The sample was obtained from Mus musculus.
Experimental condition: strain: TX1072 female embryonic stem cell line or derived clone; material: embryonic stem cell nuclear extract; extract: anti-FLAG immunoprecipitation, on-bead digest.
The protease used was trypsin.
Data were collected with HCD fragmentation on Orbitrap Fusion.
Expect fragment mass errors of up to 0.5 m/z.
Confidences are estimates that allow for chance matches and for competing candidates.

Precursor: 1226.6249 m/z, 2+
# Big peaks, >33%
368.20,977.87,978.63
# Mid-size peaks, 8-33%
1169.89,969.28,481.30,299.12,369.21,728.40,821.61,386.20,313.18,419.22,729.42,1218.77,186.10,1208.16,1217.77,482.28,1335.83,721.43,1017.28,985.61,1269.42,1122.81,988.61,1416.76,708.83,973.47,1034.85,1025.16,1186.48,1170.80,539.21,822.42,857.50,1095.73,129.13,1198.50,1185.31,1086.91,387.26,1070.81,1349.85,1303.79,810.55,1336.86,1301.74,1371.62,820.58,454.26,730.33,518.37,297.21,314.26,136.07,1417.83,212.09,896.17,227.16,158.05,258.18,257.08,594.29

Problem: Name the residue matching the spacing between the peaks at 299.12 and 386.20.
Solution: That is a gap of 87.08, so it matches serine (S) (residue mass 87.03).

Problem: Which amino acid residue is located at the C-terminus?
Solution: K = lysine.

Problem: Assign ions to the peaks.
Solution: 419.22 [y4], 518.37 [y5], 728.40 [y7], 857.50 [y8], 985.61 [y9], 821.61 [y15^2+], 977.87 [y18^2+], 1169.89 [y22^2+], 186.10 [b2], 299.12 [b3], 386.20 [b4], 129.13 [y1-18], 257.08 [y2-18], 258.18 [y2-17], 368.20 [b4-18], 481.30 [b5-18], 158.05 [a2], 1217.77 [prec-18^2+]

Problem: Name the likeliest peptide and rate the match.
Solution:
  NALSIPNTPEPTTMQEPLVGSQK (0.99)

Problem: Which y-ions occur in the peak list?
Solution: y4, y5, y7, y8, y9, y15, y18 and y22.